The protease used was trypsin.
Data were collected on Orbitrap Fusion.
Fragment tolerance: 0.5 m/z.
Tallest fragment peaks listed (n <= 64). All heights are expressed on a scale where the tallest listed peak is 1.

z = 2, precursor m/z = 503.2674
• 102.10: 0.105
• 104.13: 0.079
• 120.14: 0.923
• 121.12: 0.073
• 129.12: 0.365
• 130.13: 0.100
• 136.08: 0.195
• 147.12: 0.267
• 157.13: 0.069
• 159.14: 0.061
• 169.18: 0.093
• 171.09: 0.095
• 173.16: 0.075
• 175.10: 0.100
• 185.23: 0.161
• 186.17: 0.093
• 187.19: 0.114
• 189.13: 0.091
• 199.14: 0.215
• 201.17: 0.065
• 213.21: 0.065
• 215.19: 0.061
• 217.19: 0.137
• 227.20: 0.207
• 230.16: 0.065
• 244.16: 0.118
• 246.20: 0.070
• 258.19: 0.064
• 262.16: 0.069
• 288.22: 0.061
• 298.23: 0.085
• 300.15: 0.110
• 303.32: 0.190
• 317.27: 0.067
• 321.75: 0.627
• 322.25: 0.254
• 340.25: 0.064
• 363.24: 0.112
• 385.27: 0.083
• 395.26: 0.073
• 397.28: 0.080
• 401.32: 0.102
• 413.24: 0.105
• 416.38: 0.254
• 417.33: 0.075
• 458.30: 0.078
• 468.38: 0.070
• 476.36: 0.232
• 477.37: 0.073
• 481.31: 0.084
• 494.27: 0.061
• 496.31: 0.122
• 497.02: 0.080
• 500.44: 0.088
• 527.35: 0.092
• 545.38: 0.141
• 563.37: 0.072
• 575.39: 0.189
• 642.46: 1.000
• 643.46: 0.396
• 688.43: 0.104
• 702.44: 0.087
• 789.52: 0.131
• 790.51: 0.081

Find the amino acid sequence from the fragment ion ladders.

Taking the precursor at m/z 503.2674 with its charge of 2+, we get a neutral mass of 1004.520 Da.

Starting from water plus a proton (19.018), the y series reads from the C-terminus:
y1 147.12: +128.10 = K/Q
y2 262.16: +115.04 = D
y3 363.24: +101.08 = T
y4 476.36: +113.12 = L/I
y5 575.39: +99.03 = V
y6 688.43: +113.04 = L/I
What is left from the last y ion to MH+: 317.10 = a gap that fits M + W (order open)

So far the sequence reads <gap 317.10>LVLTD(K/Q), with masses in place of the unread parts. Mass does not tell L from I, so L stands for either.

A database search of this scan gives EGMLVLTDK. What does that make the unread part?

EGM accounts for the 317.10 gap (calc. 317.105).
Its calculated mass is 1004.521 Da, and the precursor gives 1004.520.

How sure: 0.99
Matched peaks: y1 at 147.12, y2 at 262.16, y3 at 363.24, y4 at 476.36, y5 at 575.39, y5^2+ at 288.22, y6 at 688.43, b2 at 187.19, y1-H2O at 129.12, y2-H2O at 244.16, y4-H2O at 458.30, b2-H2O at 169.18, b3-H2O at 300.15, b4-H2O at 413.24, a1 at 102.10, a2 at 159.14, parent-H2O^2+ at 494.27, immonium M at 104.13, y4 iso1 at 477.37